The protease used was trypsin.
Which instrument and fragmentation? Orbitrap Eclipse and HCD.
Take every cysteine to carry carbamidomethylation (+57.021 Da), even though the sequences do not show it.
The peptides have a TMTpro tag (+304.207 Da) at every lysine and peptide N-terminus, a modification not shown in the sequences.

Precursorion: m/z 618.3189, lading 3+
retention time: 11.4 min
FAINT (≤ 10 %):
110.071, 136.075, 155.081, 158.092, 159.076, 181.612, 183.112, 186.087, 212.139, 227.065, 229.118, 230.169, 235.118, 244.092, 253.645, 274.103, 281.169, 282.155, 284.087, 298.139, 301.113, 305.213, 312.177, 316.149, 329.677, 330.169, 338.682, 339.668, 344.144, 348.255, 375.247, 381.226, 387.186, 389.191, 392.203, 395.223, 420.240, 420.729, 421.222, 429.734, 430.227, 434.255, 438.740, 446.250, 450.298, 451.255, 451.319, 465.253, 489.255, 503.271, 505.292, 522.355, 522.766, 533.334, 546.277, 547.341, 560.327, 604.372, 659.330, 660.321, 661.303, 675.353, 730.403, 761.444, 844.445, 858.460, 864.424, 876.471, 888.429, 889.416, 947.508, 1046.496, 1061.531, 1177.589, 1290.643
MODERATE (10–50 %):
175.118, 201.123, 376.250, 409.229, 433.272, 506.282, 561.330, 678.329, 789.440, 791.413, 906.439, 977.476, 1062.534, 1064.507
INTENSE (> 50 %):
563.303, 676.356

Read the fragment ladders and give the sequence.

The precursor has m/z 618.3189 and charge 3+, which gives a neutral mass of 1851.935 Da.

From the C-terminus, the y series, with water plus one proton (19.018) as its origin:
y1 175.118: +156.100 = R
y2 312.177: +137.059 = H
y3 409.229: +97.052 = P
y4 506.282: +97.053 = P
y5 563.303: +57.021 = G
y6 678.329: +115.026 = D
y7 791.413: +113.084 = L/I
y8 906.439: +115.026 = D
y9 977.476: +71.037 = A
y10 1064.507: +87.031 = S
y11 1177.589: +113.082 = L/I
Delta (MH+ - last y): 675.35 = a stretch of undetermined residues

From a start of one proton (1.007), the b ions read from the N-terminal end:
b1 376.250: +375.243 = A with the terminal +304.21
b2 433.272: +57.022 = G
b3 561.330: +128.058 = Q
b4 676.356: +115.026 = D
b5 789.440: +113.084 = L/I
b6 876.471: +87.031 = S
b7 947.508: +71.037 = A
b8 1062.534: +115.026 = D
b10 1290.643: +228.109 = a gap that could be D + L/I, or E + V, or M + P

Match: AGQDISADLDGPPHR, calculated mass 1851.940 Da. The steps do not tell L from I, so the letters chosen there are not shown by the ladders.

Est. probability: 0.99
Identified fragments:
y1 +R 175.118
y2 +H 312.177
y3 +P 409.229
y4 +P 506.282
y4²⁺ 253.645
y5 +G 563.303
y5²⁺ 282.155
y6 +D 678.329
y6²⁺ 339.668
y7 +L 791.413
y8 +D 906.439
y9 +A 977.476
y10 +S 1064.507
y11 +I 1177.589
b1 +A 376.250
b2 +G 433.272
b3 +Q 561.330
b4 +D 676.356
b5 +I 789.440
b6 +S 876.471
b7 +A 947.508
b8 +D 1062.534
b10 +LD 1290.643
y1-NH3 158.092
y3-NH3 392.203
y4-NH3 489.255
y5-NH3 546.277
y6-H2O 660.321
y6-NH3 661.303
y8-H2O 888.429
y8-NH3 889.416
y10-H2O 1046.496
b4-NH3 659.330
b6-H2O 858.460
a1 348.255
a3 533.334
a5 761.444
internal GP 155.081
internal SA 159.076
internal IS-H2O 183.112
internal GQ 186.087
internal IS 201.123
internal DI 229.118
internal PH 235.118
internal QD 244.092
internal SAD 274.103
internal DIS-H2O 298.139
internal GQD 301.113
internal DIS 316.149
internal DLD 344.144
internal DISA 387.186
internal GPPH 389.191
imm H 110.071
cleaved tag 305.213